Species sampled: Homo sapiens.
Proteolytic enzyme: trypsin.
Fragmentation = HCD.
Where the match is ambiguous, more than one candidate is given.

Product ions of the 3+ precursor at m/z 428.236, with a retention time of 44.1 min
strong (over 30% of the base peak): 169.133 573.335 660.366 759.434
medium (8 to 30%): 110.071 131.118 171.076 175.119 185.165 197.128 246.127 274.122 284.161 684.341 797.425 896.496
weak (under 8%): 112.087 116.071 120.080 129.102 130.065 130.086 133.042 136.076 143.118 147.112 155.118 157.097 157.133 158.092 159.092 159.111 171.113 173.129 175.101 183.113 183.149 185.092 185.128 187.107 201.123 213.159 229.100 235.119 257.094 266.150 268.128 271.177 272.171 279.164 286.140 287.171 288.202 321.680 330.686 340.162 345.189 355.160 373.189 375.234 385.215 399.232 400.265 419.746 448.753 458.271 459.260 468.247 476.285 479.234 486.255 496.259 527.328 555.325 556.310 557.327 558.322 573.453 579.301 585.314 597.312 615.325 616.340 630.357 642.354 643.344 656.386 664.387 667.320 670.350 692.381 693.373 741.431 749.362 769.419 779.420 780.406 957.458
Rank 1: LC(+57.02)LVLSTRPHS, confident, 99%
Modified residues: carbamidomethylation on C2
Elemental formula: C55H95N17O16S
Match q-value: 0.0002
Protein: Putative hydrolase DDAH2 (DDAH2, O95865)
Location: 275-285
Taxon: Homo sapiens
Fragment ions: 110.071 = H immonium, 112.087 = R-17 immonium, 133.042 = C(cam) immonium, 246.127 = a2, 274.122 = b2, 340.162 = y3, 448.753 = y8^2, 479.234 = y4-17, 496.259 = y4, 579.301 = y5-18, 585.314 = y10^2, 597.312 = y5, 667.320 = y6-17, 684.341 = y6, 769.419 = b7-18, 779.420 = y7-18, 780.406 = y7-17, 797.425 = y7, 896.496 = y8